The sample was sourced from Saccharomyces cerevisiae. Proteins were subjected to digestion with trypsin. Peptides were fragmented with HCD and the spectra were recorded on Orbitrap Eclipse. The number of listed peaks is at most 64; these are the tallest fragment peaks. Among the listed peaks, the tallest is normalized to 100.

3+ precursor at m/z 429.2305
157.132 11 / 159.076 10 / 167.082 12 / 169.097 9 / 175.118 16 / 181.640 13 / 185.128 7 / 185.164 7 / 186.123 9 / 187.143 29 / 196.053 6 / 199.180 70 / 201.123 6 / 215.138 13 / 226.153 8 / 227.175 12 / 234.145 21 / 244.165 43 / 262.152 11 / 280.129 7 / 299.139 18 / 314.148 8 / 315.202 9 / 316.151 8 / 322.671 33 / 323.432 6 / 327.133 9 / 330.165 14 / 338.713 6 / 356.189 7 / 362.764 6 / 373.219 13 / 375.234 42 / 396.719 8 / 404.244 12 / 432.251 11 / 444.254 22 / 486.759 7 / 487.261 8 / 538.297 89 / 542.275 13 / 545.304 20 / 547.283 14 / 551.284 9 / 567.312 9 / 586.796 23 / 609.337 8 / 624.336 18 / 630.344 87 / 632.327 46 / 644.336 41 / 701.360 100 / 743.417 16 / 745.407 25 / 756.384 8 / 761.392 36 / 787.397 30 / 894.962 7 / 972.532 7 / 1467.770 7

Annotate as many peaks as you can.
y2 +SK 234.145; y4 +GL 404.244; y5 +Y 567.312; y6 +G 624.336; y7 +Y 787.397; y8 +K(cam) 972.532; y8²⁺ 486.759; y9²⁺ +E 551.284; y10²⁺ +A 586.796; b2 +IA 185.128; y9-H2O²⁺ 542.275; b5-H2O 644.336; b5-H2O²⁺ 322.671; b6-H2O 701.360; a2 157.132; y8²⁺ isotope 487.261

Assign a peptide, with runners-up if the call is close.
IAEK(cam)YGYGLSK
Match probability: 0.90

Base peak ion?
The signal at m/z 701.360 is annotated b6-H2O: the first 6 residues (IAEKYG), charge 1+ after loss of water.

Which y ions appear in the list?
y2, y4, y5, y6, y7, y8, y9 and y10.